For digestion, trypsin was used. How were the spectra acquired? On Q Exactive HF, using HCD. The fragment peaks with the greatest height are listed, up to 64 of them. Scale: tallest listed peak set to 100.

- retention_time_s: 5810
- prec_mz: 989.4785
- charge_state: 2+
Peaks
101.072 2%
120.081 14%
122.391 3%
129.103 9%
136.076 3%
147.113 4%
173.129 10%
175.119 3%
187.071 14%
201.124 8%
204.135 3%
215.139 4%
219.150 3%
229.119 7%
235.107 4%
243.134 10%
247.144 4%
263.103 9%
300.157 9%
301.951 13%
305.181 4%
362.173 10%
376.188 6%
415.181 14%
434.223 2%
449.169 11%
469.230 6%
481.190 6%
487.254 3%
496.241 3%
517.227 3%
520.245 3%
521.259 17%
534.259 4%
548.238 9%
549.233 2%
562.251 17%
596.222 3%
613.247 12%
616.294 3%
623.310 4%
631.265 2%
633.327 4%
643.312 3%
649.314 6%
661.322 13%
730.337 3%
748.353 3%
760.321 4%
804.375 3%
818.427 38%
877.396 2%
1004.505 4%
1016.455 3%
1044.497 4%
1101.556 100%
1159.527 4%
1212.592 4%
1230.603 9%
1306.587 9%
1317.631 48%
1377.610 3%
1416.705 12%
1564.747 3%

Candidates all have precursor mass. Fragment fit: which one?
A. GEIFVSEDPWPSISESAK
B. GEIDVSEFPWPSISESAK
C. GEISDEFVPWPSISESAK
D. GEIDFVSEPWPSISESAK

Answer: D
Ion matches (b and y): 11 for A, 12 for B, 11 for C and 17 for D.

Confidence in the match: 0.99
Peaks accounted for: 120.081: immonium F; 129.103: y1-H2O; 147.113: y1; 187.071: b2; 201.124: y2-NH3; 215.139: internal EI-CO; 219.150: internal FV-CO; 229.119: internal ID; 235.107: internal DF-CO; 243.134: internal EI; 247.144: internal FV; 263.103: internal DF; 300.157: b3; 305.181: y3; 362.173: internal DFV; 376.188: internal IDF; 415.181: b4; 434.223: y4; 521.259: y5; 534.259: a5; 562.251: b5; 633.327: a6; 643.312: b6-H2O; 661.322: b6; 730.337: b7-H2O; 748.353: b7; 818.427: y8; 877.396: b8; 1004.505: y9; 1101.556: y10; 1212.592: y11-H2O; 1230.603: y11; 1317.631: y12; 1416.705: y13